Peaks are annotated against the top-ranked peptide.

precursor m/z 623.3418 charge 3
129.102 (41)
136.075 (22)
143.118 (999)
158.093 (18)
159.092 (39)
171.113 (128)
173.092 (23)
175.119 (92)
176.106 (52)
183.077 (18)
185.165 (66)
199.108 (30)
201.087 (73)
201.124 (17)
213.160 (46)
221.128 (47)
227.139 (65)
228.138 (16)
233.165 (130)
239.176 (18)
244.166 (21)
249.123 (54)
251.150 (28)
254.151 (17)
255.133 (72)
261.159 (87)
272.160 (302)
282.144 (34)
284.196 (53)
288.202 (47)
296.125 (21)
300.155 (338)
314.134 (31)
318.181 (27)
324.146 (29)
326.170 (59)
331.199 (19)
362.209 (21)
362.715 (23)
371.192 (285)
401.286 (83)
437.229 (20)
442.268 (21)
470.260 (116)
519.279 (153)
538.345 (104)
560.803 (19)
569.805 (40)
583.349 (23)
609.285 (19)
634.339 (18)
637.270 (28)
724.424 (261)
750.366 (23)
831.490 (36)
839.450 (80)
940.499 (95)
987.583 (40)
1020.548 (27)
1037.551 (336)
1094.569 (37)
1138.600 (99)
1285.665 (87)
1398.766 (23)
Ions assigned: y1 175.119, y2 288.202, y3 401.286, y4 538.345, y5 724.424, y5^2+ 362.715, y6 839.450, y7 940.499, y8 1037.551, y8^2+ 519.279, y9 1138.600, y9^2+ 569.805, y10 1285.665, b1 171.113, b2 300.155, b3 371.192, b4 470.260, b5 583.349, y1-NH3 158.093, y9-H2O^2+ 560.803, b2-H2O 282.144, a1 143.118, a2 272.160, a4 442.268, EA-CO internal 173.092, EA-H2O internal 183.077, VI-CO internal 185.165, TP internal 199.108, EA internal 201.087, VI internal 213.160, FT-CO internal 221.128, IF-CO internal 233.165, FT internal 249.123, HL internal 251.150, IF internal 261.159, AVI internal 284.196, PTD-H2O internal 296.125, PTD internal 314.134, WH internal 324.146, IFT internal 362.209, WHL internal 437.229, PTDWH internal 637.270, immonium W 159.092
Proposed peptides:
1. [Carbamidomethyl]-LEAVIFTPTDWHLLR (highly likely)
Mods: carbamidomethylation on the N-terminus
Monoisotopic mass: 1866.9992 Da
Error: +2.3 ppm
Explained intensity: 87%
Bonds covered: 14 of 14
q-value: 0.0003
Organism: Escherichia coli
Neutral mass: 1867.004 Da
Order not shown by the fragments: none

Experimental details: Sample species: Escherichia coli. Proteins were digested with trypsin. MS/MS on Q Exactive, fragmentation by HCD.